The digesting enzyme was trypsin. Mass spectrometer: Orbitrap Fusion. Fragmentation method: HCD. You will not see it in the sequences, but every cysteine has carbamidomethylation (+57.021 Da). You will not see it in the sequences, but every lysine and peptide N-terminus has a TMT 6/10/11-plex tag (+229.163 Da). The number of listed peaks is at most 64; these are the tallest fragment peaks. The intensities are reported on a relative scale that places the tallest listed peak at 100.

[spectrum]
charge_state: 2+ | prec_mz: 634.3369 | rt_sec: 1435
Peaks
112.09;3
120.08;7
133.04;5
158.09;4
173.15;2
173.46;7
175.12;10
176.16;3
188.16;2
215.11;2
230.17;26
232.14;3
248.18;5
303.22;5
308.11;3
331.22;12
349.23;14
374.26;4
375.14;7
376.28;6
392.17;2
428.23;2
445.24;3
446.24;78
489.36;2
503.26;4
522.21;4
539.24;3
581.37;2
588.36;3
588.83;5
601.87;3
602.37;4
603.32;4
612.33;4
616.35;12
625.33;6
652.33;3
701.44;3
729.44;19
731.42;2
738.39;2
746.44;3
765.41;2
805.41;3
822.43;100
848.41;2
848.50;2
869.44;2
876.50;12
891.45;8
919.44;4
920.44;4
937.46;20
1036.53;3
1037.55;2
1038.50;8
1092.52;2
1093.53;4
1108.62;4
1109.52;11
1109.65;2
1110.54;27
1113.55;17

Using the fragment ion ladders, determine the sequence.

Neutral precursor mass: 1266.659 Da, from m/z 634.3369 at charge 2+.

y series (read from the C-terminus; start 19.018, water plus a proton):
y1 175.12: +156.10 = R
y2 232.14: +57.02 = G
y3 392.17: +160.03 = C(+57.02)
y4 539.24: +147.07 = F
y5 652.33: +113.09 = L/I
y6 765.41: +113.08 = L/I
y7 822.43: +57.02 = G
y8 937.46: +115.03 = perhaps D
From: last y ion; to: whole peptide (MH+); difference: 330.21 = T with the terminal +229.16

b series, reading in from the N-terminus, initial value a proton (1.007):
b1 331.22: +330.21 = T with the terminal +229.16
b2 446.24: +115.02 = perhaps D
b3 503.26: +57.02 = G
b4 616.35: +113.09 = L/I
b5 729.44: +113.09 = L/I
b6 876.50: +147.06 = F
b7 1036.53: +160.03 = C(+57.02)
Mass difference, last b ion to MH+ minus H2O: 213.13 = a gap that could be G + R, or N + V

That gives T[115.02 Da]GLLFCGR; these steps do not settle the rest. Read L as L or I.

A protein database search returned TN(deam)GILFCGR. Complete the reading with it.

The gap of 115.02 is N(deam), calculated 115.027.
Total: 1266.659 Da calculated, 1266.659 Da from the precursor.

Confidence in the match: 0.99
Peak identities:
* 175.12 = y1 +R
* 232.14 = y2 +G
* 392.17 = y3 +C
* 539.24 = y4 +F
* 652.33 = y5 +L
* 765.41 = y6 +I
* 822.43 = y7 +G
* 937.46 = y8 +N(deam)
* 331.22 = b1 +T
* 446.24 = b2 +N(deam)
* 503.26 = b3 +G
* 616.35 = b4 +I
* 729.44 = b5 +L
* 876.50 = b6 +F
* 1036.53 = b7 +C
* 158.09 = y1-NH3
* 215.11 = y2-NH3
* 375.14 = y3-NH3
* 522.21 = y4-NH3
* 805.41 = y7-NH3
* 920.44 = y8-NH3
* 428.23 = b2-H2O
* 303.22 = a1
* 588.36 = a4
* 701.44 = a5
* 625.33 = prec-H2O++
* 308.11 = int. FC
* 112.09 = Imm-R-NH3
* 120.08 = Imm-F
* 133.04 = Imm-C(cam)
* 230.17 = whole tag